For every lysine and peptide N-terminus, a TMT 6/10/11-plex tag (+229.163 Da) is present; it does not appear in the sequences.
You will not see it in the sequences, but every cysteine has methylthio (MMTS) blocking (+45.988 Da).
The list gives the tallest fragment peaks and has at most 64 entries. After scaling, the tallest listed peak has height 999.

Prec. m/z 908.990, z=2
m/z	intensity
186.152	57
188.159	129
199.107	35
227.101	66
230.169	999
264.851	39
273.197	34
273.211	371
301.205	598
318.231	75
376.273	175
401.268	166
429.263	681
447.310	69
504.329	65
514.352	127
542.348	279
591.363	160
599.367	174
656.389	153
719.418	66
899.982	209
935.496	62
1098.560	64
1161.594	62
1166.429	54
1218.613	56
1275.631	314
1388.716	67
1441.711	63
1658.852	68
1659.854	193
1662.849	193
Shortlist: {"AQIGGPESEQSGAK": "99%"}
Mods: only the fixed ones; Formula: C71[13C]8H131N19[15N]2O27; Explained intensity: 86%; Bond coverage: 11 of 13; Source protein: Heat shock protein beta-1 (Hspb1, P42930); Protein positions: 193-206; Protein's organism: Rattus norvegicus; Stretches of unproven order: P6-E7, S8-E9
Ions assigned: int(PE-CO) at 199.107, int(PE) at 227.101, tag ion at 230.169, a_1 at 273.211, b_1 at 301.205, y_1 at 376.273, a_2 at 401.268, b_2 at 429.263, y_2 at 447.310, y_3 at 504.329, a_3 at 514.352, b_3 at 542.348, y_4 at 591.363, b_4 at 599.367, b_5 at 656.389, y_5 at 719.418, precursor-H2O^2 at 899.982, y_7 at 935.496, b_9 at 1098.560, y_9 at 1161.594, y_10 at 1218.613, y_11 at 1275.631, y_12 at 1388.716, b_13 at 1441.711

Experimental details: The study's record names Mus musculus and Rattus norvegicus. Digestion enzyme: trypsin. Instrument for these spectra: Q Exactive HF.